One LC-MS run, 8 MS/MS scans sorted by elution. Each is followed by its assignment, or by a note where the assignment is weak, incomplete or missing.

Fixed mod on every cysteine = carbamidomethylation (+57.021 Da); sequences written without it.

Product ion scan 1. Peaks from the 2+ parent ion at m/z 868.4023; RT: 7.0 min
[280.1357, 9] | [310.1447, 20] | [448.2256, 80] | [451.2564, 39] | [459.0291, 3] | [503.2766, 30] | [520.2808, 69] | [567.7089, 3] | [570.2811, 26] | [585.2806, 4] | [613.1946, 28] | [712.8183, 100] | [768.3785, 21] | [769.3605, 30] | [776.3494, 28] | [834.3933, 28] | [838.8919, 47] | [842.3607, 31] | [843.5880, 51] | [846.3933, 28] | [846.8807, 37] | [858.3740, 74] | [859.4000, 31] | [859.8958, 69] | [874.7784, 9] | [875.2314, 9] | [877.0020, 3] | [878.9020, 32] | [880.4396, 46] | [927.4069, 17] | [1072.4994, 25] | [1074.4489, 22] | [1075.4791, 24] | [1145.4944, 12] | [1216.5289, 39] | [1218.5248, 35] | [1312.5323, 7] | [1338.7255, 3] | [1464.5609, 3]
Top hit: TPIHAAATN[+0.9840]GHSECLR - 0.98
Peak labels: 448.2256: y3 +CLR, 858.3740: y7, 1074.4489: y9 +TN[+0.9840], 1145.4944: y10 +A, 1216.5289: y11 +A, 712.8183: y13²⁺ +HA, 769.3605: y14²⁺ +I, 520.2808: b5, 1072.4994: b11, 859.4000: prec-H2O²⁺, 859.8958: prec-NH3²⁺, 280.1357: internal HAA

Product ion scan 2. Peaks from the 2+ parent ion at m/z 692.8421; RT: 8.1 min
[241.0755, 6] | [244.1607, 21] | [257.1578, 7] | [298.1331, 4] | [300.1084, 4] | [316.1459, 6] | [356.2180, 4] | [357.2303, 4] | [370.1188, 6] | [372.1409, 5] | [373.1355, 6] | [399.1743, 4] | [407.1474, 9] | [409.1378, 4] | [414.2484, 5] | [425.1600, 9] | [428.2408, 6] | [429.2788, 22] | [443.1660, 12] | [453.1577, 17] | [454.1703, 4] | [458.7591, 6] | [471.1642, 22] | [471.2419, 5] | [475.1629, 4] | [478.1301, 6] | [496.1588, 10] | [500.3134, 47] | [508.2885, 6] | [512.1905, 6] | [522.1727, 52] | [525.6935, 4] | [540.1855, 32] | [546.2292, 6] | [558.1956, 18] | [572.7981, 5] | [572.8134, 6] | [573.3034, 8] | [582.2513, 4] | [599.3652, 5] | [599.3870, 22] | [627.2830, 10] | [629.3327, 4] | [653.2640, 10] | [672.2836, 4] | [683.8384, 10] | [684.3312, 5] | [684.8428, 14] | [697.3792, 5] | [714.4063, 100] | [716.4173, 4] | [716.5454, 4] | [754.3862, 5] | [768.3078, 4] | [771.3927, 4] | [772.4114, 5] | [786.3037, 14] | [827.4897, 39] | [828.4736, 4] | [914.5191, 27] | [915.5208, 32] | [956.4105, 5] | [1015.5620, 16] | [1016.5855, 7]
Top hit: [-18.0106]-EEETSIDVAGKPK - 0.75
Peak labels: 244.1607: y2 +PK, 429.2788: y4 +GK, 500.3134: y5 +A, 599.3870: y6 +V, 714.4063: y7 +D, 827.4897: y8 +I, 414.2484: y8²⁺, 914.5191: y9 +S, 1015.5620: y10 +T, 508.2885: y10²⁺, 572.8134: y11²⁺ +E, 241.0755: b2 +[-18.0106]-EE, 370.1188: b3 +E, 471.1642: b4 +T, 558.1956: b5 +S, 786.3037: b7 +ID, 956.4105: b9 +VA, 697.3792: y7-NH3, 453.1577: b4-H2O, 540.1855: b5-H2O, 653.2640: b6-H2O, 768.3078: b7-H2O, 683.8384: prec-H2O²⁺, 684.3312: prec-NH3²⁺, 257.1578: internal AGK, 316.1459: internal SID

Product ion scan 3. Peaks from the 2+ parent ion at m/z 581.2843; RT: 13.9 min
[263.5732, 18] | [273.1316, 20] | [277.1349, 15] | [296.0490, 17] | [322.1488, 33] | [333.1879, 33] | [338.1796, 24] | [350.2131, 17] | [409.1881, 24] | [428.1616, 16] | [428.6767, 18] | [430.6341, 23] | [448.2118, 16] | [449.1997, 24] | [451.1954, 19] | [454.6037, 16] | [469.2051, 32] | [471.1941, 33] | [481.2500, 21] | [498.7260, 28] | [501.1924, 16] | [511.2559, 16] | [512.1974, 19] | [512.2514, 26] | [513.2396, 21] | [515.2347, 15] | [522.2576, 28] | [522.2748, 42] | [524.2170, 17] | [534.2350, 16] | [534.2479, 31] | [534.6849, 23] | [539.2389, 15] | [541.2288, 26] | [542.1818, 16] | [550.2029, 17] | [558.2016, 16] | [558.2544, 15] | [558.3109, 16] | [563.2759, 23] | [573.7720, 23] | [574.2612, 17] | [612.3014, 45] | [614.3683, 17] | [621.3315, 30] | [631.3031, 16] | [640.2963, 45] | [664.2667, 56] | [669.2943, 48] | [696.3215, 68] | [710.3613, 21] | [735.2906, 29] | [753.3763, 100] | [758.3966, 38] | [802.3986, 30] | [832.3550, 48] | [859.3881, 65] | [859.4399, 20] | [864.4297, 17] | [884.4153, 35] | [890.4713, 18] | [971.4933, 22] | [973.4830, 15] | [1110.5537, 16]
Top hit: SSQTHVLMMK - 0.99
Peak labels: 409.1881: y3 +MMK, 522.2748: y4 +L, 621.3315: y5 +V, 758.3966: y6 +H, 859.4399: y7 +T, 541.2288: b5, 640.2963: b6 +V, 753.3763: b7 +L, 884.4153: b8 +M, 612.3014: a6, 338.1796: internal THV, 350.2131: internal HVL, 481.2500: internal HVLM

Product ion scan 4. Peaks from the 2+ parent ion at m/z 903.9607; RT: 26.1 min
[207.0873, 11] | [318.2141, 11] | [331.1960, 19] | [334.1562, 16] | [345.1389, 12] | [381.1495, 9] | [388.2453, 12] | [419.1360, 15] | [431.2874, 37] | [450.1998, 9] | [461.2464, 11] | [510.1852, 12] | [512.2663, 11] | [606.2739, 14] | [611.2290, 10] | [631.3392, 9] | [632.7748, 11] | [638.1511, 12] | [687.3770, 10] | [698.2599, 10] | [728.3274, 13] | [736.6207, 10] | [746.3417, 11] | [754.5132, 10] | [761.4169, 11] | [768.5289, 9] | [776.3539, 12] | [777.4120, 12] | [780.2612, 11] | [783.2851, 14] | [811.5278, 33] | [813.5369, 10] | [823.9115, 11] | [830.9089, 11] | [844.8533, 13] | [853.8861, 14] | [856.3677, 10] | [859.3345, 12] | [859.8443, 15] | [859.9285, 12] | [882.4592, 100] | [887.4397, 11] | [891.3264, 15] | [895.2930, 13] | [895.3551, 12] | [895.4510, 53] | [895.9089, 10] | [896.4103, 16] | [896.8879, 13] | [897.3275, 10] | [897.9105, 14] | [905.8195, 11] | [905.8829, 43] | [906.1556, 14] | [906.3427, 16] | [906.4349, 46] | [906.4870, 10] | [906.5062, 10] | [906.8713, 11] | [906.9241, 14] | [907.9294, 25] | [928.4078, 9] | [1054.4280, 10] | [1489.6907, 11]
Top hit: HNEETGDNVGPLIIK[+43.0058]K - 0.65; HNEETGDNVGPLIIKK[+43.0058] - 0.10
Same sequence; the site is what is uncertain.
Peak labels for the leading candidate: 318.2141: y2 +K[+43.0058]K, 431.2874: y3 +I, 754.5132: y6 +PLI, 811.5278: y7 +G, 381.1495: b3 +HNE, 510.1852: b4 +E, 611.2290: b5 +T, 783.2851: b7 +GD, 897.3275: b8 +N, 830.9089: b15²⁺, 895.4510: prec-NH3²⁺

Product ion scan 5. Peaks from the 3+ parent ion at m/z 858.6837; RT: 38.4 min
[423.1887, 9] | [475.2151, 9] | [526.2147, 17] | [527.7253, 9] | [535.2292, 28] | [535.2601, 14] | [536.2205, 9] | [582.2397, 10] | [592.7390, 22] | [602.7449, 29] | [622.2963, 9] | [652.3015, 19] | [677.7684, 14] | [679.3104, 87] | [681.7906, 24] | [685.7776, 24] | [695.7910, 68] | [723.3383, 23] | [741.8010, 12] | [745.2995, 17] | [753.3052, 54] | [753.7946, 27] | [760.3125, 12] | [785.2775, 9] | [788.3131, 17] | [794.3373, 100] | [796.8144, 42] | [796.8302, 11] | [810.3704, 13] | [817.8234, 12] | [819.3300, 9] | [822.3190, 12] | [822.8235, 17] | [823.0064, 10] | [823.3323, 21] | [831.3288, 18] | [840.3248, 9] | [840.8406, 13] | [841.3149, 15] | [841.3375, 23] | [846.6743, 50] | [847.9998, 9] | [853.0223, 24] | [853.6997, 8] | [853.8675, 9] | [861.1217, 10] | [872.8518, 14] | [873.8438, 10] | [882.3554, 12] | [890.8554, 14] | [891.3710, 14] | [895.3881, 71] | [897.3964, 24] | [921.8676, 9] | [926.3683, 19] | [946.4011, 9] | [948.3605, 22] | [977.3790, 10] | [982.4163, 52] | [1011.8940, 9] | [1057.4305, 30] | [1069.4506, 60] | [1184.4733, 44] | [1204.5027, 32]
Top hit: N[+0.9840]GAGLHTASSCFWDSSTDGSCTVR - 0.90
Peak labels: 535.2601: y4, 622.2963: y5 +S, 679.3104: y6 +G, 794.3373: y7 +D, 895.3881: y8 +T, 982.4163: y9 +S, 1069.4506: y10 +S, 535.2292: y10²⁺, 1184.4733: y11 +D, 592.7390: y11²⁺, 685.7776: y12²⁺ +W, 926.3683: y16²⁺, 652.3015: b7, 723.3383: b8 +A, 810.3704: b9 +S, 897.3964: b10 +S, 1057.4305: b11 +C, 1204.5027: b12 +F, 602.7449: b12²⁺, 695.7910: b13²⁺ +W, 753.3052: b14²⁺ +D, 796.8302: b15²⁺ +S, 840.3248: b16²⁺ +S, 890.8554: b17²⁺ +T, 948.3605: b18²⁺ +D, 526.2147: y10-H2O²⁺, 873.8438: y15-H2O²⁺, 788.3131: b15-NH3²⁺, 831.3288: b16-H2O²⁺, 882.3554: b17-NH3²⁺, 1011.8940: b20-NH3²⁺, 853.0223: prec-NH3³⁺

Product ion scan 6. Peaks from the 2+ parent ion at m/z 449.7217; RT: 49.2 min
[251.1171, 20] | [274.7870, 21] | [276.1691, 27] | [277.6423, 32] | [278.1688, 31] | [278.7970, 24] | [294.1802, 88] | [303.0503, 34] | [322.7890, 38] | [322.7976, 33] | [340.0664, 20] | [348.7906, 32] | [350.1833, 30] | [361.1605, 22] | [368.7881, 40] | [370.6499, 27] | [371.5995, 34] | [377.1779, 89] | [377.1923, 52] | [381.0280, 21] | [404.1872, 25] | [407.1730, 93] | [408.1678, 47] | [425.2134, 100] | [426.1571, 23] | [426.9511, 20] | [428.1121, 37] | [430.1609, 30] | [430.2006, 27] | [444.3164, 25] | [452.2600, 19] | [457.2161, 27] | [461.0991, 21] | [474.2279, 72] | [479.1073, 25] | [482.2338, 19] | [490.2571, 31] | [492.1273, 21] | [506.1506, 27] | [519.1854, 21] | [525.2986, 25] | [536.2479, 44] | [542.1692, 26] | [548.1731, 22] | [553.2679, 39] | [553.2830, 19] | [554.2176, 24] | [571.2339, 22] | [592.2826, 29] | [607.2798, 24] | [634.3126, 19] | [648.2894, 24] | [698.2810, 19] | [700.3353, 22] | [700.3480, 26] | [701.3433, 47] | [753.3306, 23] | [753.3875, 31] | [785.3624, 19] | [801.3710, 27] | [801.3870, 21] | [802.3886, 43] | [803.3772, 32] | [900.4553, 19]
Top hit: PTFQMFK - 0.98
Peak labels: 294.1802: y2 +FK, 425.2134: y3 +M, 553.2830: y4 +Q, 700.3480: y5 +F, 801.3870: y6 +T, 474.2279: b4, 276.1691: y2-H2O, 536.2479: y4-NH3, 457.2161: b4-NH3

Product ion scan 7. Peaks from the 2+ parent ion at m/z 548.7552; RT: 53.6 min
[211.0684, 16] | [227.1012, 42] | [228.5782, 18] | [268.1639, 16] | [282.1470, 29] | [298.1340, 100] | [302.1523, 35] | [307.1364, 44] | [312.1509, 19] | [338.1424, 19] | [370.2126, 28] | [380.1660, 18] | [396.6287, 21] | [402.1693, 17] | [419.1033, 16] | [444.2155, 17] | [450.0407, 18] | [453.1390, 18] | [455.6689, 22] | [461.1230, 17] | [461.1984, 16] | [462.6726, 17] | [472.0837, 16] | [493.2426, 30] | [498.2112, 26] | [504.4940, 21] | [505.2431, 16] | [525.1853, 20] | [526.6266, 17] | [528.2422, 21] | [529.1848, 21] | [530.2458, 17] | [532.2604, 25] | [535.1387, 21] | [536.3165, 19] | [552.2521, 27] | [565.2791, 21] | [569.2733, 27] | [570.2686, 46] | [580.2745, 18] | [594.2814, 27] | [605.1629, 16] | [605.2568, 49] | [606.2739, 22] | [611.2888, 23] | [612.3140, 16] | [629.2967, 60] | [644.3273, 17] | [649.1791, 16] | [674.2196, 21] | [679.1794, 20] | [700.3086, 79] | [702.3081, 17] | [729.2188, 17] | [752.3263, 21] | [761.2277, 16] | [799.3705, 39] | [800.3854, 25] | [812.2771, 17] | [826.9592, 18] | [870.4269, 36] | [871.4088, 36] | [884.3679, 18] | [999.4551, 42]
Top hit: PEAVMYVCK - 0.99
Peak labels: 307.1364: y2 +CK, 569.2733: y4 +YV, 700.3086: y5 +M, 799.3705: y6 +V, 870.4269: y7 +A, 999.4551: y8 +E, 227.1012: b2 +PE, 298.1340: b3 +A, 528.2422: b5 +VM, 552.2521: y4-NH3, 302.1523: internal AVM, 493.2426: internal VMYV

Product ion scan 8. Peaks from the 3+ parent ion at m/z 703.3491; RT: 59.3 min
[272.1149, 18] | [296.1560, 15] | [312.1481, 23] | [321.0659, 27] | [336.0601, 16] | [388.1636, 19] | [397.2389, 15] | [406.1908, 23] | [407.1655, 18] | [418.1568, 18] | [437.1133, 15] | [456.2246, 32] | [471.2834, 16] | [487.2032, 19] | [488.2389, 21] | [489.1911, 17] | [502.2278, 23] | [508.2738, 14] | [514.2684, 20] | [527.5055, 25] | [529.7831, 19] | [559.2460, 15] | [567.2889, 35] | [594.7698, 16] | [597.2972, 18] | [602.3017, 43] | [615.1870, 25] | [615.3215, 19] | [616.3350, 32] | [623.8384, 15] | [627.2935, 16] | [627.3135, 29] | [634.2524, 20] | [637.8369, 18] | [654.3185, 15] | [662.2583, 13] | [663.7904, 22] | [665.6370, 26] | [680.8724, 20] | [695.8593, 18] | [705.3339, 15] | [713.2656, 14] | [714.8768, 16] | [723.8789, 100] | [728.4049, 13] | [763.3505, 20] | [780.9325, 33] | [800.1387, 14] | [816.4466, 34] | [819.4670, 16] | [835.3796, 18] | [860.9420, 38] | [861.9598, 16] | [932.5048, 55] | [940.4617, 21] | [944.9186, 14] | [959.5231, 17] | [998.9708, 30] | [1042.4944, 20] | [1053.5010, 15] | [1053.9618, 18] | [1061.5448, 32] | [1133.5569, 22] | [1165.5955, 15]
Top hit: LDCCISLLTESSLKPTDR - 0.80
Peak labels: 488.2389: y4, 616.3350: y5 +K, 816.4466: y7 +SL, 1133.5569: y10 +TES, 567.2889: y10²⁺, 623.8384: y11²⁺ +L, 723.8789: y13²⁺ +SL, 940.4617: y16²⁺ +CCI, 662.2583: b5, 615.3215: y11-NH3²⁺, 714.8768: y13-H2O²⁺

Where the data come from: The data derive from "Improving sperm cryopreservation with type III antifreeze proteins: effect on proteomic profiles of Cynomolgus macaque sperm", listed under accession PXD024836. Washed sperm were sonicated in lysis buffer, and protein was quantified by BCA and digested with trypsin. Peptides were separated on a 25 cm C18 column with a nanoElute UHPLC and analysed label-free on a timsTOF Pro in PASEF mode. enzyme=trypsin. The mass spectrometer used for acquisition was timsTOF Pro.